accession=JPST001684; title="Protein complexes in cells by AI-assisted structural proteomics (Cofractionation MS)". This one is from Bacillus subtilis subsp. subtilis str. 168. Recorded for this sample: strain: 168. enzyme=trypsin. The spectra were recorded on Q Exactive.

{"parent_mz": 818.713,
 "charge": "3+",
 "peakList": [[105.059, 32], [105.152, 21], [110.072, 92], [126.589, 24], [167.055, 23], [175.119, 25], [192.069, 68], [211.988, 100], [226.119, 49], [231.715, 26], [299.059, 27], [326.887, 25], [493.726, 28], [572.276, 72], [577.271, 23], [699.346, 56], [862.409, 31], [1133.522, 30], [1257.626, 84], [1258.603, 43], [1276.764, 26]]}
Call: RFMHHYNFPQFSVGETGPM[Oxidation]R
Match confidence: 0.90
Modified residues: oxidation on M19 | Elemental formula: C110H156N32O29S2 | Calculated mass: 2453.1157 Da | Share of listed intensity explained: 49% | Backbone bonds with an ion: 6 of 19 | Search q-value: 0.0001 | Observed mass: 2453.117 Da
Peak labels: immonium H 110.07; y12-64 1257.63; b4 572.28; y7-64 699.35; y8 862.41; b8 1133.52; b7^2 493.73; y1 175.12; y5 577.27